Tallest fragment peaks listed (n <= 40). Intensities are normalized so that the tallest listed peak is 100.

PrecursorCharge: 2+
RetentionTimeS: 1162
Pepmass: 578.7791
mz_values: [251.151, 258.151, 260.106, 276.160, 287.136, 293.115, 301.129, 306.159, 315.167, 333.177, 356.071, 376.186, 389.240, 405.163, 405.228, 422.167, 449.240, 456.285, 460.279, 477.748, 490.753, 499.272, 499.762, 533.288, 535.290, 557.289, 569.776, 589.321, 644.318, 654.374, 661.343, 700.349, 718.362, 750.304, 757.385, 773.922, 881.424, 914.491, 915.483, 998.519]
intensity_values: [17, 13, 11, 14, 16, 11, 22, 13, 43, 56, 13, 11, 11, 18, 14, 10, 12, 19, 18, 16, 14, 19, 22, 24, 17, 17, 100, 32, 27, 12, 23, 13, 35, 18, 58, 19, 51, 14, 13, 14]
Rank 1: QFYEEALEK
Match probability: 99%
Modified residues: none; Mass error: -1.0 ppm; Share of listed intensity explained: 34%; Bond coverage: 6 of 8; Protein match: Tetratricopeptide repeat protein (MXAN_4959, Q1D2K8); Position in protein: 58-66; Organism: Myxococcus xanthus; Neutral mass: 1155.544 Da; Stretches of unproven order: Q1-F2, E8-K9
Ion assignments: y2 (276.160); y3 (389.240); b3-17 (422.167); y4 (460.279); parent-18^2+ (569.776); y5 (589.321); y6-18 (700.349); y6 (718.362); b6-18 (750.304); y7 (881.424)

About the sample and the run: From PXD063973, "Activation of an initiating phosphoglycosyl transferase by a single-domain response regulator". Biological source: Myxococcus xanthus DK 1622. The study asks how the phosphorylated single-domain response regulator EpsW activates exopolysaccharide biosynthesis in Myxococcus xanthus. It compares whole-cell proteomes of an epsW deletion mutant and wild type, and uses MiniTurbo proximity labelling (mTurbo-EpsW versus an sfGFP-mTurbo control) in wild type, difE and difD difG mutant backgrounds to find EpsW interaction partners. Experimental condition: strain: DK1622 background; material: cells. Protease for the digest: trypsin. MS instrument: Orbitrap Exploris 480 | fragmentation: HCD.